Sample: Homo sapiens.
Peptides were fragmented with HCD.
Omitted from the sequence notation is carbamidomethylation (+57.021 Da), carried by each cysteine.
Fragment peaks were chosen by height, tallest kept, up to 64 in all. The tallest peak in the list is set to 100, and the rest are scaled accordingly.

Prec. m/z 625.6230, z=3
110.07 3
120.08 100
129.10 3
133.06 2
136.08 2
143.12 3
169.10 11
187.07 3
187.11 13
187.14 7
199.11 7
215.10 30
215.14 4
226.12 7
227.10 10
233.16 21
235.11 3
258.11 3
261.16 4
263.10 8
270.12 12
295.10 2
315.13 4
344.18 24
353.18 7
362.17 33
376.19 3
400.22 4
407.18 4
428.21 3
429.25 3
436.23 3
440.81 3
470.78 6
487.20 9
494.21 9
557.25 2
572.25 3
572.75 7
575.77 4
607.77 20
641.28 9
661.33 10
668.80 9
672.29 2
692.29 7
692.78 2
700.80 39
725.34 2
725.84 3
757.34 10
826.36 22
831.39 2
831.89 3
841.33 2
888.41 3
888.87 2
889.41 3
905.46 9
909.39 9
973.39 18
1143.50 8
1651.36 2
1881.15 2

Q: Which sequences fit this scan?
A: VDFLGEAGIM[Oxidation]GQFSHHN (high)

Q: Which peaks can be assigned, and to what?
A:
120.08	F immonium
700.80	y13²⁺
362.17	b3
215.10	b2
826.36	y7
233.16	FL-CO internal
607.77	y11²⁺
973.39	y8
187.11	a2
270.12	y2
757.34	y14²⁺
487.20	y8²⁺
494.21	y4
909.39	y8-CH4SO
668.80	y13-CH4SO²⁺
641.28	y5
1143.50	y10
263.10	DF internal
692.29	y13-NH3²⁺
407.18	y3
315.13	GEAG internal
261.16	FL internal
575.77	y11-CH4SO²⁺
572.25	y10²⁺
376.19	DFL internal
258.11	GEA internal
235.11	FS internal
725.84	y14-CH4SO²⁺ M+1
187.07	GE internal
110.07	H immonium
725.34	y14-CH4SO²⁺
672.29	y12²⁺
133.06	y1